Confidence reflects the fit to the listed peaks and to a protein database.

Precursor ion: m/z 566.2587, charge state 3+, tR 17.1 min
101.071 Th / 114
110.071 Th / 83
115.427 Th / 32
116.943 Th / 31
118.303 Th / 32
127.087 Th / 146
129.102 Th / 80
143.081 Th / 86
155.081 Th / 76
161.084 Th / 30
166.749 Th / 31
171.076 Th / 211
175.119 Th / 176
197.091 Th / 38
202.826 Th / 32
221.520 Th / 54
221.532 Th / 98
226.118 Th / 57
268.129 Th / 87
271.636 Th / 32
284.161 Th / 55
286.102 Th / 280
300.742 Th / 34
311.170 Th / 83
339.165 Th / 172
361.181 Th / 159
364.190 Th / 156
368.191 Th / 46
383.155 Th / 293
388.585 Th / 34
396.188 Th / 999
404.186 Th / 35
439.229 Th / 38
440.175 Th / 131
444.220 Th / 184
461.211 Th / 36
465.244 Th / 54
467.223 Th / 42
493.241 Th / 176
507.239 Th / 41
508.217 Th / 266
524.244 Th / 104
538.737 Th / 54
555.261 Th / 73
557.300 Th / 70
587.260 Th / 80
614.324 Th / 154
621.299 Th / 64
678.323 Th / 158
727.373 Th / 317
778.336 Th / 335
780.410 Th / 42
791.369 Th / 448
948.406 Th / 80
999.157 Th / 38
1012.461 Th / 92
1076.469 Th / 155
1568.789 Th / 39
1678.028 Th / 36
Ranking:
1. (pyro)-QVQNGPSPDEMDIQR	85%
2. another sequence or form	15%
PTMs: cyclisation to pyroglutamate on the N-terminus | Formula: C69H109N21O27S | Calculated mass: 1695.7522 Da | Mass error: +1.2 ppm | Explained intensity: 28% | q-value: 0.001 | Organism: Homo sapiens | Neutral mass: 1695.754 Da | Order not fixed by the main ion series: Q1-Q3, N4-P8, E10-Q14
Interpreted peaks: 396.188 (y6++); 791.369 (b8); 175.119 (y1); 339.165 (b3); 101.071 (Imm-Q); 311.170 (a3)

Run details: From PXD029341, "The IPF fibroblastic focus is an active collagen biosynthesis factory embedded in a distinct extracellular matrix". Sample species: Homo sapiens. Sample details: material: lung tissue, laser capture microdissected; clinical group: idiopathic pulmonary fibrosis. Enzymatic digestion was performed using trypsin. Spectra were recorded on Q Exactive HF using HCD fragmentation.